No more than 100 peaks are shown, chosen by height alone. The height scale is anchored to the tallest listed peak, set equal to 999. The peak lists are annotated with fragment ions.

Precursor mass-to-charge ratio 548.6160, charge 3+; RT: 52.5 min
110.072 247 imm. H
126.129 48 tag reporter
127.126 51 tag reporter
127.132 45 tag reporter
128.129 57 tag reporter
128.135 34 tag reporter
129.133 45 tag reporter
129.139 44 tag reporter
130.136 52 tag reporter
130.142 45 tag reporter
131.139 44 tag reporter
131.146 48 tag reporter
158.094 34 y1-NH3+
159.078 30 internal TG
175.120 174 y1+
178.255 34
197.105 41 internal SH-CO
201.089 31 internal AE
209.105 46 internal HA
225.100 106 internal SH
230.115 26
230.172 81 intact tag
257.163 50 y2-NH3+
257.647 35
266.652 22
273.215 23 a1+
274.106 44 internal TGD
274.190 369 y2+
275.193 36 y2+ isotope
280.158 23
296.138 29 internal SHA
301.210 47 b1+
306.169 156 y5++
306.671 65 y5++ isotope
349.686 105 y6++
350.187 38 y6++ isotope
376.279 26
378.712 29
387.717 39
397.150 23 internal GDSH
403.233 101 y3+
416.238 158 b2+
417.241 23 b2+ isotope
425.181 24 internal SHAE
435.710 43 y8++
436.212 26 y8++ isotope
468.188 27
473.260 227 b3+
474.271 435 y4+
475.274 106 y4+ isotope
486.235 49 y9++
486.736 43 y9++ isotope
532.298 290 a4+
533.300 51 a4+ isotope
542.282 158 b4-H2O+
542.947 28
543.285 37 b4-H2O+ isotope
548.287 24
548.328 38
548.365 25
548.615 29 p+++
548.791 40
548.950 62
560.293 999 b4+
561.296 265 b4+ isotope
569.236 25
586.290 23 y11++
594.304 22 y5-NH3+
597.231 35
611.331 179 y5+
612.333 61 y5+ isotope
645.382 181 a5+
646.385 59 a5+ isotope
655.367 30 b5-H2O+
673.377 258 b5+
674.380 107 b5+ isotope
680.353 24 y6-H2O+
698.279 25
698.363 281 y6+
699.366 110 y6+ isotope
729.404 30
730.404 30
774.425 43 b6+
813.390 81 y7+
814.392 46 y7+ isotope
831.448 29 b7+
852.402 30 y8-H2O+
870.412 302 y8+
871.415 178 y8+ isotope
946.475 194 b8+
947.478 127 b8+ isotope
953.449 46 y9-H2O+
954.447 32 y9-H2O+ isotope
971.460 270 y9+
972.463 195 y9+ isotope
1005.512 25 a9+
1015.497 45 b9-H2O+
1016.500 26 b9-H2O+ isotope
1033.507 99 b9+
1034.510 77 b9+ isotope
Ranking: {"(tmt)-ADGSITGDSHAEVR": "99%"}
Mods: a TMT 6/10/11-plex tag on the N-terminus | Formula: C64[13C]4H111N20[15N]O26 | Theoretical neutral mass: 1642.8114 Da | Share of listed intensity explained: 93% | Backbone bonds with an ion: 13 of 13 | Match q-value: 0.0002 | Protein: Methylated-DNA/protein-cysteine methyltransferase (Dhaf_4686, B8FXT2) | Position in protein: 58-71 | Species: Desulfitobacterium hafniense | Precursor neutral mass: 1642.826 Da | Order not fixed by the main ion series: none

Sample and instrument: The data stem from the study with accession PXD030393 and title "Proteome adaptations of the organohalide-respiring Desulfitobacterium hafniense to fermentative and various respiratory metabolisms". The analysed material came from Desulfitobacterium hafniense DCB-2. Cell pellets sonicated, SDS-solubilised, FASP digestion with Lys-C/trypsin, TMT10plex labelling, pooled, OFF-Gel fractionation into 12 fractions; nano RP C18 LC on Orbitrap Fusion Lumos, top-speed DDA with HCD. Experimental condition: strain: DCB-2; material: cells; extract: OFF-Gel peptide fraction; fraction: 01. The digestion used trypsin. For these measurements the instrument was Orbitrap Fusion Lumos and fragmentation was done by HCD.